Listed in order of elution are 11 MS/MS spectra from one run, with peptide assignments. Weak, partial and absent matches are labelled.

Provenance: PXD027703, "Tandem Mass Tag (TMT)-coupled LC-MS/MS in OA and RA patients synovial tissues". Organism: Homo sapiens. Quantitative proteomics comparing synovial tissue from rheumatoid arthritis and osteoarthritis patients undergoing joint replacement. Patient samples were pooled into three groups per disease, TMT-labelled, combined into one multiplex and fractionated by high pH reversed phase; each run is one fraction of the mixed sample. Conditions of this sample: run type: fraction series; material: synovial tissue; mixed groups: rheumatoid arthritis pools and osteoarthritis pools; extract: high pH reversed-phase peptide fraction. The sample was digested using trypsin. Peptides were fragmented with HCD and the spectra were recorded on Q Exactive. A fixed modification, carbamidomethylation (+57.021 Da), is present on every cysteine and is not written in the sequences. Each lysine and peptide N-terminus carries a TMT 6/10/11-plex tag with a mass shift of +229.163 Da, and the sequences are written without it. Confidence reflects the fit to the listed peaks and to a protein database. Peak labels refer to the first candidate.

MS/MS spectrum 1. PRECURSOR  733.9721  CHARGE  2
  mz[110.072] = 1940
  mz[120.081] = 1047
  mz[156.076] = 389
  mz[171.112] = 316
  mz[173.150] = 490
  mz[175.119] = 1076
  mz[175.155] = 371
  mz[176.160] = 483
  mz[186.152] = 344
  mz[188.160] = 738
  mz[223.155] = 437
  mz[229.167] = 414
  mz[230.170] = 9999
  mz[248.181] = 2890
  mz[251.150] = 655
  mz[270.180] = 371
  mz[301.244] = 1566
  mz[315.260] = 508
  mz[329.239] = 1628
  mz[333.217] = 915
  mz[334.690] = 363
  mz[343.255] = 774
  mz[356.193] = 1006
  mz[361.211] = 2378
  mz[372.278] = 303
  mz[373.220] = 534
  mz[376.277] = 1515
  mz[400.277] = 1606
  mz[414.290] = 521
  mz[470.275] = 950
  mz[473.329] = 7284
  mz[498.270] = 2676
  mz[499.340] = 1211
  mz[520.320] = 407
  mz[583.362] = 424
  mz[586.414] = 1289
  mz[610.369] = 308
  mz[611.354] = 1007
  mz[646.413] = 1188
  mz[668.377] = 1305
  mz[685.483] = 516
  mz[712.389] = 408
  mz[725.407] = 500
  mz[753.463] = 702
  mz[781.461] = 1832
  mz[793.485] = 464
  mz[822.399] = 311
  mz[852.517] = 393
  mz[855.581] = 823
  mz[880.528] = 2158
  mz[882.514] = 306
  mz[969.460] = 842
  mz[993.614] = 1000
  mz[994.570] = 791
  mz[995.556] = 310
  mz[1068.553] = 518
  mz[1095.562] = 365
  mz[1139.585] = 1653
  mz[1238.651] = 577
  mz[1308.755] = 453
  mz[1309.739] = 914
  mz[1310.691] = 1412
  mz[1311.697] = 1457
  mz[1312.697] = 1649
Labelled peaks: 376.277 [y1 +K] | 473.329 [y2 +P] | 586.414 [y3 +I] | 685.483 [y4 +V] | 855.581 [y6 +GL] | 361.211 [b1 +M] | 498.270 [b2 +H] | 611.354 [b3 +L] | 668.377 [b4 +G] | 334.690 [b4++] | 781.461 [b5 +L] | 880.528 [b6 +V] | 993.614 [b7 +I] | 333.217 [a1] | 470.275 [a2] | 583.362 [a3] | 753.463 [a5] | 270.180 [int GLV] | 110.072 [imm(H)] | 230.170 [cleaved tag]
Possible sequences:
1. MHLGLVIPK via the M+1 peak [99%]
From protein: Aspartyl/asparaginyl beta-hydroxylase (ASPH, Q12797)
Stretches of unproven order: none

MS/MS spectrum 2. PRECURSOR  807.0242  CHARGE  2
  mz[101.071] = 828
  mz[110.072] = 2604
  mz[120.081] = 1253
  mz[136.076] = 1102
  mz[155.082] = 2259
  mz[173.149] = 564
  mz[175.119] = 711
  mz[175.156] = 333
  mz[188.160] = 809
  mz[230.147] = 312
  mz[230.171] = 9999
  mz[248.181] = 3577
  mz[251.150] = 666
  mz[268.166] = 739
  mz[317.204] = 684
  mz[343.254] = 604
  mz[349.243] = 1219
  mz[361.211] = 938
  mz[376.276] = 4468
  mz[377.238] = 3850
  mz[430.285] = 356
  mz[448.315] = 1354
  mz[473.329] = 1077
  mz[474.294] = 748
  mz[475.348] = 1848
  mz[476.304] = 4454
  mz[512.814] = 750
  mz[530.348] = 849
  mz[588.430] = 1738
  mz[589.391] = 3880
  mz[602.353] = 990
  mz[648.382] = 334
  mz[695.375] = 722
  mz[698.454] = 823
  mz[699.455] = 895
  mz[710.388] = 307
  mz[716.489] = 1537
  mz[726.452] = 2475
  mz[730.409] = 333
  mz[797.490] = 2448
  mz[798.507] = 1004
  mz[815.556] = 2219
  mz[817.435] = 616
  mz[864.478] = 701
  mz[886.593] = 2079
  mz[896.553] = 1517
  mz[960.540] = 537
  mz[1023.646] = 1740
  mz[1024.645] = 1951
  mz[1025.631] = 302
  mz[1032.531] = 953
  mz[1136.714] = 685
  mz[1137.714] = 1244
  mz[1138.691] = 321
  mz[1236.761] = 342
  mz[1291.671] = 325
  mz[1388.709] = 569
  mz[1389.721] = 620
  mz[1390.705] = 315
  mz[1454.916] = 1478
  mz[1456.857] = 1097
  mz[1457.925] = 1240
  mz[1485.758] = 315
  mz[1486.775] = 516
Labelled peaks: 376.276 [y1 +K] | 475.348 [y2 +V] | 588.430 [y3 +L] | 716.489 [y4 +Q] | 815.556 [y5 +V] | 886.593 [y6 +A] | 1023.646 [y7 +H] | 377.238 [b1 +F] | 476.304 [b2 +V] | 589.391 [b3 +L] | 726.452 [b4 +H] | 797.490 [b5 +A] | 896.553 [b6 +V] | 512.814 [b7++ +Q] | 1137.714 [b8 +L] | 1236.761 [b9 +V] | 699.455 [y4-NH3] | 349.243 [a1] | 448.315 [a2] | 698.454 [a4] | 251.150 [int LH] | 101.071 [imm(Q)] | 110.072 [imm(H)] | 120.081 [imm(F)] | 230.171 [cleaved tag] | 1024.645 [y7 isotope]
Possible sequences:
1. FVLHAVQLVK via the M+1 peak [99%]
From protein: Tripeptidyl-peptidase 2 (TPP2, P29144)
Stretches of unproven order: none

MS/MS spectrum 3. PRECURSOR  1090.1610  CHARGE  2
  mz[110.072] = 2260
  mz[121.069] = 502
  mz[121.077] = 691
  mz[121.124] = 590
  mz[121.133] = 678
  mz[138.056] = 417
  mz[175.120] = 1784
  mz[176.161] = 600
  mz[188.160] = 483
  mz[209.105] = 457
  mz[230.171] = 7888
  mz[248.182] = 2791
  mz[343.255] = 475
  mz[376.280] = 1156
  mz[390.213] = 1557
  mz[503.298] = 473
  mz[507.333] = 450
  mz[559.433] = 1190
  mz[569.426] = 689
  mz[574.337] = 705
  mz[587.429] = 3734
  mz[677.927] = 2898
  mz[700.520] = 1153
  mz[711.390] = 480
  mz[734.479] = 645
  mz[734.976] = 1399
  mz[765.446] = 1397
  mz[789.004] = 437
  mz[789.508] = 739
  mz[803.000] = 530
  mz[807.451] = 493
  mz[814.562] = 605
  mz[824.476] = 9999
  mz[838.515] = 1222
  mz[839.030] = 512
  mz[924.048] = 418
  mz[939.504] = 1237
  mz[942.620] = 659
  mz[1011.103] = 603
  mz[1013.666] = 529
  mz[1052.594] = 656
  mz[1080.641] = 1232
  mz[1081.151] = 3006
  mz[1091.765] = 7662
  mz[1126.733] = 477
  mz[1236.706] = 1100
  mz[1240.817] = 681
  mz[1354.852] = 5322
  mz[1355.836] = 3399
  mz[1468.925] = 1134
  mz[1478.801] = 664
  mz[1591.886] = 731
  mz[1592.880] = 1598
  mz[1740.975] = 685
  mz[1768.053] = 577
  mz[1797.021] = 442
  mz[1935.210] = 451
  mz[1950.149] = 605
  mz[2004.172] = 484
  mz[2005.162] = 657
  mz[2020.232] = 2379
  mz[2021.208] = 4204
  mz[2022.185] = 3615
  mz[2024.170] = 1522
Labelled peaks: 175.120 [y1 +R] | 390.213 [y4 +GSA] | 503.298 [y5 +L] | 574.337 [y6 +A] | 711.390 [y7 +H] | 824.476 [y8 +L] | 939.504 [y9 +D] | 1052.594 [y10 +L] | 1236.706 [y12 +AL] | 1478.801 [y14 +NQ] | 1591.886 [y15 +L] | 587.429 [b1 +K] | 700.520 [b2 +L] | 814.562 [b3 +N] | 942.620 [b4 +Q] | 1013.666 [b5 +A] | 1126.733 [b6 +L] | 1354.852 [b8 +LD] | 677.927 [b8++] | 734.479 [b9++ +L] | 803.000 [b10++ +H] | 838.515 [b11++ +A] | 2004.172 [b15] | 807.451 [y8-NH3] | 559.433 [a1] | 1080.641 [parent-H2O++] | 1081.151 [parent-NH3++] | 209.105 [int HA] | 110.072 [imm(H)] | 230.171 [cleaved tag] | 734.976 [b9++ isotope] | 1592.880 [y15 isotope] | 2005.162 [b15 isotope]
Possible sequences:
1. KLNQALLDLHALGSAR via the M+1 peak [99%]
From protein: Ferritin light chain (FTL, P02792)
Stretches of unproven order: G13-A15

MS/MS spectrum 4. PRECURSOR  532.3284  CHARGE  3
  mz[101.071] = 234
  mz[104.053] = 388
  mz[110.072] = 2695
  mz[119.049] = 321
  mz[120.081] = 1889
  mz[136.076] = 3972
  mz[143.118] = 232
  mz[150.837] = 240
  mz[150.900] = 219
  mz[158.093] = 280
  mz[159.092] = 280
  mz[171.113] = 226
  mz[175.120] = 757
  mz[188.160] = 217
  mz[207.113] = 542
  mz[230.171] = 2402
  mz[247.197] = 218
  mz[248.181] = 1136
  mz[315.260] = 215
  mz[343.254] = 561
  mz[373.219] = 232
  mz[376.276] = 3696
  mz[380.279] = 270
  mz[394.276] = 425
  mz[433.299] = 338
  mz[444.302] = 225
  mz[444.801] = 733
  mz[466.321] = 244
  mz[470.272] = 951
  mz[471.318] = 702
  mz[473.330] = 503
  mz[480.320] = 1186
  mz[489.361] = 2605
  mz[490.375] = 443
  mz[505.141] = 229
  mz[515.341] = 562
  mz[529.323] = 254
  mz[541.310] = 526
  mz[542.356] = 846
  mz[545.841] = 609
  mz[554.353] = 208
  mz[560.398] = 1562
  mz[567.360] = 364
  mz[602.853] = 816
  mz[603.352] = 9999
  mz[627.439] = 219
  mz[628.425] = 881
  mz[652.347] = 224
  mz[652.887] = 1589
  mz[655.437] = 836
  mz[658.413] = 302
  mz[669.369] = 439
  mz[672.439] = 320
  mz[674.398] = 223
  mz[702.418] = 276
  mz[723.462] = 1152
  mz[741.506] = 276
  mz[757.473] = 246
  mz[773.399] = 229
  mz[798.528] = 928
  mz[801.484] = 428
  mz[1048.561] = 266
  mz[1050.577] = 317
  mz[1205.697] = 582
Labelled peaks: 175.120 [y1 +R] | 672.439 [y6] | 801.484 [y7 +E] | 343.254 [b1 +L] | 471.318 [b2 +Q] | 542.356 [b3 +A] | 655.437 [b4 +L] | 158.093 [y1-NH3] | 315.260 [a1] | 627.439 [a4] | 101.071 [imm(Q)] | 110.072 [imm(H)] | 230.171 [cleaved tag]
Possible sequences:
1. LQALHEAILSIR via the M+2 peak [75%]

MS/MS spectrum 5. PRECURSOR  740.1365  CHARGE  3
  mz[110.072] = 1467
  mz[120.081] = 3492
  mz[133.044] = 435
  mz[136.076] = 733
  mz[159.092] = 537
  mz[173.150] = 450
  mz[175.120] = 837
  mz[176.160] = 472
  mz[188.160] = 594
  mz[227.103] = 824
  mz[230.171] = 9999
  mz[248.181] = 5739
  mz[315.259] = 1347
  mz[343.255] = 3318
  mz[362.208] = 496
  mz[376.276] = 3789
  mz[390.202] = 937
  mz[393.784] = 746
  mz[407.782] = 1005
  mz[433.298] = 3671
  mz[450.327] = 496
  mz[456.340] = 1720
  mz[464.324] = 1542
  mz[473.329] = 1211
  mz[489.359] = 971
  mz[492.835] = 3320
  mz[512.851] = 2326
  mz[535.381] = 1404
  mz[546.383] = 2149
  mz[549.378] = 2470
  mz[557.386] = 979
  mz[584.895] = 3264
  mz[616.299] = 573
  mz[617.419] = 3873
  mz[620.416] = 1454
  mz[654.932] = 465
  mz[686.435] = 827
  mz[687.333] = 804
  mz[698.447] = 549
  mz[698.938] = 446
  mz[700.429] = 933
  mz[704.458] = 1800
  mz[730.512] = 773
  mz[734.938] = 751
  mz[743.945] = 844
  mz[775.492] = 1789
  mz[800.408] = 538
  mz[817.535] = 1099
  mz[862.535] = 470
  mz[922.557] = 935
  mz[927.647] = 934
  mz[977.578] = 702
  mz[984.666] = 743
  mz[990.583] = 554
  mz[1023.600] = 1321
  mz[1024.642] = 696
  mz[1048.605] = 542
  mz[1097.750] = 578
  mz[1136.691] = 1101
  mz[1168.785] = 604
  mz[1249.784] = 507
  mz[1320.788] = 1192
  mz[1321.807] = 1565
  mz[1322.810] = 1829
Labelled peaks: 376.276 [y1 +K] | 433.298 [y2 +G] | 546.383 [y3 +L] | 617.419 [y4 +A] | 817.535 [y6 +SI] | 1048.605 [y8 +AC] | 407.782 [b4++] | 927.647 [b5 +I] | 464.324 [b5++] | 984.666 [b6 +G] | 492.835 [b6++] | 1097.750 [b7 +L] | 549.378 [b7++] | 1168.785 [b8 +A] | 584.895 [b8++] | 620.416 [b9++ +A] | 700.429 [b10++ +C] | 743.945 [b11++ +S] | 734.938 [b11-H2O++] | 133.044 [imm(C(cam))] | 230.171 [cleaved tag]
Possible sequences:
1. KGGLIGLAACSIALGK via the M+2 peak [99%]
From protein: Protein VAC14 homolog (VAC14, Q08AM6)
Stretches of unproven order: K1-L4

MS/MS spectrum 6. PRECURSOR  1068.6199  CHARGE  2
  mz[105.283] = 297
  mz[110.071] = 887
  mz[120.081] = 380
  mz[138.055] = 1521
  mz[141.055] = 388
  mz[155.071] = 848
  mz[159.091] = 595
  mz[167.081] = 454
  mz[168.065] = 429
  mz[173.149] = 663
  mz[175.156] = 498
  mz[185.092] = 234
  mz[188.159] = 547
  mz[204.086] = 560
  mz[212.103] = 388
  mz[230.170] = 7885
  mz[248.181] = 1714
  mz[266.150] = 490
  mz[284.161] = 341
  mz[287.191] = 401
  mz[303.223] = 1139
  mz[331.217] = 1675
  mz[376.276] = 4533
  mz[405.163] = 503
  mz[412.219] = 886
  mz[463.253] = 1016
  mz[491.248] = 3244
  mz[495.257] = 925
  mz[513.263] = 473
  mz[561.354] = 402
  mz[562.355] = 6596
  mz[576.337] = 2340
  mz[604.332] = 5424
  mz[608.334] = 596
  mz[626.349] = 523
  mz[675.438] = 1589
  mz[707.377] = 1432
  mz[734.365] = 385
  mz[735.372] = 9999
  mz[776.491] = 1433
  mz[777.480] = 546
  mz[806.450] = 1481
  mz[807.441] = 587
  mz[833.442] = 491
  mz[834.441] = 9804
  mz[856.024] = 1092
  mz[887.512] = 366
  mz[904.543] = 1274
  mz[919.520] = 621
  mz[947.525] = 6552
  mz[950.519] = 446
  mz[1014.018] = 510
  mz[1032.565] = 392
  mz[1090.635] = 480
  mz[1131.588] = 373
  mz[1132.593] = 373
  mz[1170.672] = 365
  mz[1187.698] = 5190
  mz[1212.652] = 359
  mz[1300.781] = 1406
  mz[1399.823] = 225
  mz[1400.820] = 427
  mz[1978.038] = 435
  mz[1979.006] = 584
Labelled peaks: 376.276 [y1 +K] | 562.355 [y2 +W] | 675.438 [y3 +I] | 776.491 [y4 +T] | 904.543 [y5 +Q] | 1090.635 [y7 +SV] | 1187.698 [y8 +P] | 1300.781 [y9 +L] | 331.217 [b1 +T] | 491.248 [b2 +C] | 604.332 [b3 +L] | 735.372 [b4 +M] | 834.441 [b5 +V] | 947.525 [b6 +L] | 887.512 [y5-NH3] | 1170.672 [y8-NH3] | 303.223 [a1] | 463.253 [a2] | 576.337 [a3] | 707.377 [a4] | 806.450 [a5] | 167.081 [int PS-H2O] | 185.092 [int PS] | 266.150 [int PSV-H2O] | 284.161 [int PSV] | 405.163 [int CLM] | 412.219 [int PSVQ] | 513.263 [int PSVQT] | 626.349 [int PSVQTI] | 159.091 [imm(W)] | 230.170 [cleaved tag]
Possible sequences:
1. TCLMVLPSVQTIWK via the M+2 peak [99%]
From protein: Caveolin-2 (CAV2, P51636)
Stretches of unproven order: S8-V9

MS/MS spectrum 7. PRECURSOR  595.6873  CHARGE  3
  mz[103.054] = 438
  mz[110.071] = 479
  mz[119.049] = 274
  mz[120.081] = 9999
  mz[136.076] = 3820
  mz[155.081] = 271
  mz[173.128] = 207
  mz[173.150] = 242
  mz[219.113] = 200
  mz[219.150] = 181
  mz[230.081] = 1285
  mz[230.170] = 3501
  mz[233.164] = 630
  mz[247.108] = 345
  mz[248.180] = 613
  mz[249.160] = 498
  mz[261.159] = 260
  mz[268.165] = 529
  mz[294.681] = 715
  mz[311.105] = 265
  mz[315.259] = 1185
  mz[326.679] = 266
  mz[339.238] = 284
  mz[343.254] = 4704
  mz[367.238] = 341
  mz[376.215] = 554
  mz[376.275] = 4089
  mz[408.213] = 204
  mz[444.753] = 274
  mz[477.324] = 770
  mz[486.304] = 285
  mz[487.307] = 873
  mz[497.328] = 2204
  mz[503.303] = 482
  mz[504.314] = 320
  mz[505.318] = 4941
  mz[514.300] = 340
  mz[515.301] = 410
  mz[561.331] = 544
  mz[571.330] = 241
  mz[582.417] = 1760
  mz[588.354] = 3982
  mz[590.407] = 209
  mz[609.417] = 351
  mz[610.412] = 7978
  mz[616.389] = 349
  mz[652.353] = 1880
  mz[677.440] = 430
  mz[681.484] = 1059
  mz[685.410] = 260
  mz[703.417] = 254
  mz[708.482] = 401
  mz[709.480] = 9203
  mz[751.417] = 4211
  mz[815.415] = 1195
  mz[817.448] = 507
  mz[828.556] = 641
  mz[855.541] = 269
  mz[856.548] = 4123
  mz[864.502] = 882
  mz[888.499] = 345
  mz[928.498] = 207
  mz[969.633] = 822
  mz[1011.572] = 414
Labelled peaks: 376.275 [y1 +K] | 505.318 [y2 +E] | 652.353 [y3 +M[+15.9949]] | 326.679 [y3++] | 815.415 [y4 +Y] | 408.213 [y4++] | 928.498 [y5 +L] | 343.254 [b1 +L] | 497.328 [b3 +PG] | 610.412 [b4 +L] | 709.480 [b5 +V] | 856.548 [b6 +F] | 969.633 [b7 +L] | 487.307 [y2-H2O] | 588.354 [y3-CH4SO] | 294.681 [y3-CH4SO++] | 751.417 [y4-CH4SO] | 376.215 [y4-CH4SO++] | 864.502 [y5-CH4SO] | 1011.572 [y6-CH4SO] | 315.259 [a1] | 582.417 [a4] | 681.484 [a5] | 828.556 [a6] | 155.081 [int PG] | 233.164 [int FL-CO] | 261.159 [int FL] | 268.165 [int PGL] | 311.105 [int YM[+15.9949]] | 514.300 [int PGLVF] | 120.081 [imm(F)] | 136.076 [imm(Y)] | 230.170 [cleaved tag] | 515.301 [int PGLVF isotope]
Possible sequences:
1. LPGLVFLYM[+15.9949]EK via the M+1 peak [99%]
From protein: Prolargin (PRELP, P51888)
Stretches of unproven order: P2-G3

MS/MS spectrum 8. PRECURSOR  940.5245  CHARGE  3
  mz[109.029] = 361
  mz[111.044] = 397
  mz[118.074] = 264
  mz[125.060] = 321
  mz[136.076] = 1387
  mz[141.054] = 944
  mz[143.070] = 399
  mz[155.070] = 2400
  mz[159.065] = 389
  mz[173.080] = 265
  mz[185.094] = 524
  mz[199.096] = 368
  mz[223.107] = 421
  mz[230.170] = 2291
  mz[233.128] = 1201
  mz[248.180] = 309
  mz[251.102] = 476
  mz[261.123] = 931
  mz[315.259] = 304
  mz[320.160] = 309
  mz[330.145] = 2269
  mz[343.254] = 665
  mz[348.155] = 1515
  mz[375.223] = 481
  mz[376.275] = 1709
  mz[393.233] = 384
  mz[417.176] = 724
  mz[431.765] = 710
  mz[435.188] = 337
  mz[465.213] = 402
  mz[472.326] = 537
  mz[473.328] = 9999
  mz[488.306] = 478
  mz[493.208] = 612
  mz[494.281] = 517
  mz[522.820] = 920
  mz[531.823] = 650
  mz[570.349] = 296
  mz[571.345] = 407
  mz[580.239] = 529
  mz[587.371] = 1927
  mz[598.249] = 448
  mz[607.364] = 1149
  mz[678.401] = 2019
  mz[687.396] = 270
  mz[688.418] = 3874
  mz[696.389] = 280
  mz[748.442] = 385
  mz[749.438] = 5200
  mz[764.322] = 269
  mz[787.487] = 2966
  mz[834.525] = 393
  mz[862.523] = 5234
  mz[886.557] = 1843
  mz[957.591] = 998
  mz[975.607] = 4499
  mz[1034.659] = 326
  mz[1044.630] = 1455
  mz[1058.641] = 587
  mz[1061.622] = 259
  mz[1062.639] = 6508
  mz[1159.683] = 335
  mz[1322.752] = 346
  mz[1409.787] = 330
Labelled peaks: 376.275 [y1 +K] | 473.328 [y2 +P] | 587.371 [y3 +N] | 688.418 [y4 +T] | 787.487 [y5 +V] | 886.557 [y6 +V] | 957.591 [y7 +A] | 1058.641 [y8 +T] | 393.233 [b1 +Y] | 494.281 [b2 +T] | 607.364 [b3 +I] | 678.401 [b4 +A] | 749.438 [b5 +A] | 862.523 [b6 +L] | 975.607 [b7 +L] | 1062.639 [b8 +S] | 1159.683 [b9 +P] | 1322.752 [b10 +Y] | 1409.787 [b11 +S] | 570.349 [y3-NH3] | 571.345 [y9-H2O++] | 696.389 [y11-H2O++] | 1044.630 [b8-H2O] | 834.525 [a6] | 185.094 [int SP] | 223.107 [int YS-CO] | 233.128 [int PY-CO] | 251.102 [int YS] | 261.123 [int PY] | 330.145 [int SPY-H2O] | 348.155 [int SPY] | 435.188 [int SPYS] | 598.249 [int PYSYS] | 136.076 [imm(Y)] | 230.170 [cleaved tag]
Possible sequences:
1. YTIAALLSPYSYSTTAVVTNPK via the M+1 peak [99%]
From protein: Transthyretin (TTR, P02766)
Stretches of unproven order: Y12-T14

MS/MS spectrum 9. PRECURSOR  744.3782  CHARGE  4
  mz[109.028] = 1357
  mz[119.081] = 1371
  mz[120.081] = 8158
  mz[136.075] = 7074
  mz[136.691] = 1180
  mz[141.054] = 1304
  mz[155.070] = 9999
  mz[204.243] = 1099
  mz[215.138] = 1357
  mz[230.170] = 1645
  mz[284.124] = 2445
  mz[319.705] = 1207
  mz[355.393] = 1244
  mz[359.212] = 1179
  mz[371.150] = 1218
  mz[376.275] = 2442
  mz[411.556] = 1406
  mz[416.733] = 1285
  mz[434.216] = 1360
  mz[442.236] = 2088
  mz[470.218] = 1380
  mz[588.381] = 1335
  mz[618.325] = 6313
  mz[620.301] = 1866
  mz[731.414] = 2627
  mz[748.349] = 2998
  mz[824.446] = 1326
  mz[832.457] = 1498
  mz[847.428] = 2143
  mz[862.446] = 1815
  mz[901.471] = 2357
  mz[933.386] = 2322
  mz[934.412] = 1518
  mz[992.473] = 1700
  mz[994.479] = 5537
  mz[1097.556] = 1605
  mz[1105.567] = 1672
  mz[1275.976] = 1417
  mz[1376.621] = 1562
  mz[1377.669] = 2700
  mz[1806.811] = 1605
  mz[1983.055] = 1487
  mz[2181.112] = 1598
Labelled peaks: 434.216 [y3 +MQR] | 620.301 [y4 +W] | 748.349 [y5 +Q] | 847.428 [y6 +V] | 994.479 [y7 +F] | 359.212 [b1 +E] | 618.325 [b4 +SAT] | 731.414 [b5 +I] | 832.457 [b6 +T] | 992.473 [b7 +C] | 1105.567 [b8 +L] | 284.124 [int PAD] | 120.081 [imm(F)] | 230.170 [cleaved tag]
Possible sequences:
1. ESATITCLVTGFSPADVFVQWMQR via the M+2 peak [90%]
Stretches of unproven order: S2-T4, V9-V17, M22-R24

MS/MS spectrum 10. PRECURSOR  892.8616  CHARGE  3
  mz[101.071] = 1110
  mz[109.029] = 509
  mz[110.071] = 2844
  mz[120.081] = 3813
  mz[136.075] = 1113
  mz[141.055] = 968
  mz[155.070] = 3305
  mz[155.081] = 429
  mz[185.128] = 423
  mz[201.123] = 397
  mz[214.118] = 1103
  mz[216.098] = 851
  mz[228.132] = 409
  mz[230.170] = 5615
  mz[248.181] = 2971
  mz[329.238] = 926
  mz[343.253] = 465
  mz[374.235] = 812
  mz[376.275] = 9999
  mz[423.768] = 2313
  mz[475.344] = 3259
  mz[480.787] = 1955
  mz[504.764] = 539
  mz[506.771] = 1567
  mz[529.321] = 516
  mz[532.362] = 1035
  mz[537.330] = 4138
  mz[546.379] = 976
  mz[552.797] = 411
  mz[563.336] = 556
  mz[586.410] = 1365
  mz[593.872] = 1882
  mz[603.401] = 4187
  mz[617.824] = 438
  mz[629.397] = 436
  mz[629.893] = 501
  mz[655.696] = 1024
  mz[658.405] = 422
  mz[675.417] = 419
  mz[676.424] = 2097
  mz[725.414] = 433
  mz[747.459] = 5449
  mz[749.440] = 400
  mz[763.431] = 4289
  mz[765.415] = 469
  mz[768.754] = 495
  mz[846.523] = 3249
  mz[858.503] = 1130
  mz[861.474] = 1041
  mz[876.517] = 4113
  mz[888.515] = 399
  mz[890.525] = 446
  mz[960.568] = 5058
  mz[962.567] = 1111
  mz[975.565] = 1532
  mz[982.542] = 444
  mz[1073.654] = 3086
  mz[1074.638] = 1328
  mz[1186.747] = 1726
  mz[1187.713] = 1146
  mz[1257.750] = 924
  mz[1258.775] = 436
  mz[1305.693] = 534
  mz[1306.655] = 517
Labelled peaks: 376.275 [y1 +K] | 475.344 [y2 +V] | 546.379 [y3 +A] | 603.401 [y4 +G] | 763.431 [y5 +C] | 876.517 [y6 +L] | 1305.693 [y10] | 858.503 [y14++] | 329.238 [b1 +V] | 563.336 [b3 +FS] | 676.424 [b4 +L] | 747.459 [b5 +A] | 846.523 [b6 +V] | 960.568 [b7 +N] | 1073.654 [b8 +L] | 1186.747 [b9 +I] | 658.405 [b4-H2O] | 185.128 [int LA] | 201.123 [int SL] | 214.118 [int VN] | 216.098 [int SQ] | 228.132 [int NL] | 101.071 [imm(Q)] | 120.081 [imm(F)] | 230.170 [cleaved tag]
Possible sequences:
1. VFSLAVNLIAIDSQVLCGAVK via the M+1 peak [99%]
From protein: Complement C3 (C3, P01024)
Stretches of unproven order: F2-S3, A10-I11, D12-V15

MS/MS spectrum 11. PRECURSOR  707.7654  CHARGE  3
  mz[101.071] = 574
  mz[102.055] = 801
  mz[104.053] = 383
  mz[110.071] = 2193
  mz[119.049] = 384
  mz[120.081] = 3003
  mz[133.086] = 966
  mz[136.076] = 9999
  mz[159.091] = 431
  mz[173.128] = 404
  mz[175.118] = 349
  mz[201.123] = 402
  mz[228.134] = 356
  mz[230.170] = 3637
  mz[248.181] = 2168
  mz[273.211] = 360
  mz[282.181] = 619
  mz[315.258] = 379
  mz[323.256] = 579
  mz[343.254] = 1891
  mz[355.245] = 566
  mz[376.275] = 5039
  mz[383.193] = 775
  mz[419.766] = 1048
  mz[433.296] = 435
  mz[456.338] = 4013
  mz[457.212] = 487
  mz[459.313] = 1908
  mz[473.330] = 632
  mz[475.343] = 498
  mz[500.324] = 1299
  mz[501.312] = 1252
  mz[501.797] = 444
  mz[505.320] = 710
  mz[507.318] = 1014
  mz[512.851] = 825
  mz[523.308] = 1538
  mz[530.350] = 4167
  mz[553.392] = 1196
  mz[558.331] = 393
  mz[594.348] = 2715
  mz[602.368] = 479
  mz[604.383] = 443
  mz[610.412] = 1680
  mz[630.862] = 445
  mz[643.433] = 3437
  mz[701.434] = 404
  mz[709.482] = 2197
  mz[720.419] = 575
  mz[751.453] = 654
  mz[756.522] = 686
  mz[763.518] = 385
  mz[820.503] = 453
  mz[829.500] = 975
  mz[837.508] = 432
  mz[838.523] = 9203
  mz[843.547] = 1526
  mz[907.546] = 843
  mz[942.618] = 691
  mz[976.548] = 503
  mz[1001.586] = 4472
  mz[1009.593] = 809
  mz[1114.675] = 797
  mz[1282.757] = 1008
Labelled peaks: 376.275 [y1 +K] | 523.308 [y2 +M[+15.9949]] | 594.348 [y3 +A] | 907.546 [y6 +SII] | 1282.757 [y9 +YLV] | 343.254 [b1 +L] | 456.338 [b2 +I] | 553.392 [b3 +P] | 610.412 [b4 +G] | 709.482 [b5 +V] | 838.523 [b6 +E] | 1001.586 [b7 +Y] | 1114.675 [b8 +L] | 459.313 [y2-CH4SO] | 530.350 [y3-CH4SO] | 643.433 [y4-CH4SO] | 756.522 [y5-CH4SO] | 843.547 [y6-CH4SO] | 942.618 [y7-CH4SO] | 315.258 [a1] | 701.434 [parent-H2O+++] | 173.128 [int SI-CO] | 201.123 [int SI] | 383.193 [int PGVE] | 102.055 [imm(E)] | 104.053 [imm(M)] | 136.076 [imm(Y)] | 230.170 [cleaved tag]
Possible sequences:
1. LIPGVEYLVSIIAM[+15.9949]K via the M+1 peak [99%]
From protein: Tenascin (TNC, P24821)
Stretches of unproven order: S10-I12